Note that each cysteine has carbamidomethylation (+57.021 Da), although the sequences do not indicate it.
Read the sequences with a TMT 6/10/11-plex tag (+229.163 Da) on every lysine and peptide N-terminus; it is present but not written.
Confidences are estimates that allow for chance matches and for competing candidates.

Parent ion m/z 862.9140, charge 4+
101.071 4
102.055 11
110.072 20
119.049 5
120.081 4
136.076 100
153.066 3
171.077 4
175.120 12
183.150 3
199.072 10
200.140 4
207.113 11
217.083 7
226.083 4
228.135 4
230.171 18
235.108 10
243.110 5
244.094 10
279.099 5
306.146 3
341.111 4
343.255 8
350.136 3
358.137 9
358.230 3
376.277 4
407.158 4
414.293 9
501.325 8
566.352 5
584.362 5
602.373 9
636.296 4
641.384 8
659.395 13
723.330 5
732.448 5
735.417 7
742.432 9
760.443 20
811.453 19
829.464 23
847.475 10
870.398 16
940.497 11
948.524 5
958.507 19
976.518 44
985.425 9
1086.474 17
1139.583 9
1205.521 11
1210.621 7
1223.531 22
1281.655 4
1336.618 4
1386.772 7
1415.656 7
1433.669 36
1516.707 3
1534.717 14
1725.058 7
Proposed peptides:
* LASTGTSEYAAYDQNITPLHTDFSGSSTER, 99%
Modifications: only the fixed ones
Elemental formula: C145[13C]4H227N38[15N]O55
Theoretical neutral mass: 3447.6269 Da
Precursor error: -0.0 ppm
Share of listed intensity explained: 88%
Bond coverage: 21 of 29
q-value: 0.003
Source protein: Integrator complex subunit 14 (INTS14, Q96SY0)
Measured neutral mass: 3447.627 Da
Stretches of unproven order: Y12-I16, G25-E29
Ions assigned: 136.076 is immonium Y, 976.518 is b8, 1433.669 is y13, 829.464 is b7-18, 1223.531 is y11, 760.443 is b6, 110.072 is immonium H, 958.507 is b8-18, 230.171 is whole tag, 1086.474 is y10, 870.398 is y8, 1534.717 is y14, 659.395 is b5, 175.120 is y1, 102.055 is immonium E, 1205.521 is y11-18, 207.113 is int. YA-28, 244.094 is int. DQ, 235.108 is int. YA, 199.072 is int. SE-18, 847.475 is b7, 1139.583 is b9, 414.293 is b2, 358.137 is int. DQN, 742.432 is b6-18, 985.425 is y9, 602.373 is b4, 501.325 is b3, 641.384 is b5-18, 343.255 is b1, 217.083 is int. SE, 1210.621 is b10, 1415.656 is y13-18, 723.330 is y7, 948.524 is a8, 279.099 is int. YD, 243.110 is int. QN, 732.448 is a6, 584.362 is b4-18, 636.296 is y6, 407.158 is int. YDQ, 200.140 is int. NI-28, 228.135 is int. NI, 120.081 is immonium F, 1336.618 is y12, 101.071 is immonium Q, 1281.655 is b11, 1516.707 is y14-18, 306.146 is int. YAA, 350.136 is int. AYD

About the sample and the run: Species: Homo sapiens. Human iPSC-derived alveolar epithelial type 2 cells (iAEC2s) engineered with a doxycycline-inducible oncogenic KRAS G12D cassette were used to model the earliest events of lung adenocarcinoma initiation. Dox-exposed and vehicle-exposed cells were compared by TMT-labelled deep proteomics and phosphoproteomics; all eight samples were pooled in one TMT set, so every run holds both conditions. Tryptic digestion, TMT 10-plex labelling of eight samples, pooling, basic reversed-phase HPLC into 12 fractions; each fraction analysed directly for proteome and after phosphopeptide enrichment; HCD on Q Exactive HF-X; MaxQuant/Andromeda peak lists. The sample: strain: iPSC line with NKX2-1 GFP and SFTPC tdTomato reporters; material: iPSC-derived alveolar epithelial type 2 cells; genotype: doxycycline-inducible KRAS G12D in AAVS1; extract: whole proteome; tmt mix: doxycycline vs vehicle. The digestion used trypsin. Recorded on Q Exactive HF-X. Where isotope peaks gave a fragment's charge, it was converted to its singly charged m/z.